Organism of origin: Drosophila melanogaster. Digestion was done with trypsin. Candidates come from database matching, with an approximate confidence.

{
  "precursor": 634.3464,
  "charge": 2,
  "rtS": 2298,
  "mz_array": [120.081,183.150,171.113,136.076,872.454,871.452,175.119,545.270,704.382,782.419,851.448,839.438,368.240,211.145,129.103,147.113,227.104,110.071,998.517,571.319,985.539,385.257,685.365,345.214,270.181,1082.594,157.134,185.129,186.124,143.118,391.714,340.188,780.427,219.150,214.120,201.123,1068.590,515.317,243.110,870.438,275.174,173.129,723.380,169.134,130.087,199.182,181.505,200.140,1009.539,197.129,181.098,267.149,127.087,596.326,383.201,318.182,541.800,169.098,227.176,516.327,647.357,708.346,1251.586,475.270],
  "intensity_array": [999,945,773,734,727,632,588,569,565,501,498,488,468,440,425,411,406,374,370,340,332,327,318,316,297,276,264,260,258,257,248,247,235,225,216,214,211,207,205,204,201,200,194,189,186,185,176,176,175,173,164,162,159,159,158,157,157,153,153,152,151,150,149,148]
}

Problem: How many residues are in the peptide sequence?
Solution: 12 residues long.

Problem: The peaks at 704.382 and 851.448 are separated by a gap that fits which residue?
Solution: gap=147.066; residue=phenylalanine (F); residue mass=147.068

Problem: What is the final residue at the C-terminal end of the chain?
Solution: Lysine, symbol K.

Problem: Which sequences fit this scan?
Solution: VAVFFGGMAIQK
Confidence: 0.99

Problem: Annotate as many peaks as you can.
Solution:
| m/z | ion |
|---|---|
| 120.081 | imm. F |
| 171.113 | b2 |
| 704.382 | y7 |
| 851.448 | y8 |
| 129.103 | y1-H2O |
| 147.113 | y1 |
| 998.517 | y9 |
| 270.181 | b3 |
| 143.118 | a2 |
| 275.174 | y2 |
| 130.087 | y1-NH3 |
| 318.182 | internal-AVF |
| 647.357 | y6 |

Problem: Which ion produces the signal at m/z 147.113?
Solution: The signal at m/z 147.113 corresponds to y1, namely the last residue (K), charge 1+.

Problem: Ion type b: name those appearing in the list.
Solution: b2 and b3.